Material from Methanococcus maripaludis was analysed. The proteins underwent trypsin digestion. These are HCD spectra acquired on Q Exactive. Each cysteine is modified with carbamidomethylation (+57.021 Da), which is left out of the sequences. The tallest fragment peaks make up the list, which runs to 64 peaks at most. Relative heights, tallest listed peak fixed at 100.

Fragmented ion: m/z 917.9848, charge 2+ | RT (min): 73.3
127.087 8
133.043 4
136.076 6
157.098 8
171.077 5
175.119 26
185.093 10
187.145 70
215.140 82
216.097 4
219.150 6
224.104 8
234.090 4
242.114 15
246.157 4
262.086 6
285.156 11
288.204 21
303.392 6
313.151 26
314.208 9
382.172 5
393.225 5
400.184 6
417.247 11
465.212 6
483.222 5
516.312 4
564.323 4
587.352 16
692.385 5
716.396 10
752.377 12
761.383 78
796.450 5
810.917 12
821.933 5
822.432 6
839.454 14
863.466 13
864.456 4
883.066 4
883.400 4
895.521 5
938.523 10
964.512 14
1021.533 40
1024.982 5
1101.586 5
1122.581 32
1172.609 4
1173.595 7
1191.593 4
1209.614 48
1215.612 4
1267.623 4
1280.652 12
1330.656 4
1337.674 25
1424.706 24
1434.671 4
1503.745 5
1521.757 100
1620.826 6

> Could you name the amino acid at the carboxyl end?
That is arginine (R).

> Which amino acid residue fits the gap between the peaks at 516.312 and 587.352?
For a gap of 71.040, the match is alanine (A), with residue mass 71.037.

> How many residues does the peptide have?
Residue count: 18.

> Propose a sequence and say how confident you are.
TIVPSGASTGTFEAVELR 0.99

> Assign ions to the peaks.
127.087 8 unknown
133.043 4 unknown
136.076 6 unknown
157.098 8 int(PS-CO)
171.077 5 unknown
175.119 26 y1+
185.093 10 int(PS)
187.145 70 a2+
215.140 82 b2+
216.097 4 int(SGA)
219.150 6 unknown
224.104 8 int(PSG-H2O)
234.090 4 unknown
242.114 15 int(PSG)
246.157 4 unknown
262.086 6 unknown
285.156 11 unknown
288.204 21 y2+
303.392 6 unknown
313.151 26 int(PSGA)
314.208 9 b3+
382.172 5 unknown
393.225 5 unknown
400.184 6 int(PSGAS)
417.247 11 y3+
465.212 6 unknown
483.222 5 unknown
516.312 4 y4+
564.323 4 unknown
587.352 16 y5+
692.385 5 unknown
716.396 10 y6+
752.377 12 y15-H2O++
761.383 78 y15++
796.450 5 unknown
810.917 12 y16++
821.933 5 unknown
822.432 6 unknown
839.454 14 unknown
863.466 13 y7+
864.456 4 unknown
883.066 4 unknown
883.400 4 unknown
895.521 5 unknown
938.523 10 unknown
964.512 14 y8+
1021.533 40 y9+
1024.982 5 unknown
1101.586 5 unknown
1122.581 32 y10+
1172.609 4 unknown
1173.595 7 unknown
1191.593 4 y11-H2O+
1209.614 48 y11+
1215.612 4 unknown
1267.623 4 unknown
1280.652 12 y12+
1330.656 4 unknown
1337.674 25 y13+
1424.706 24 y14+
1434.671 4 unknown
1503.745 5 y15-H2O+
1521.757 100 y15+
1620.826 6 y16+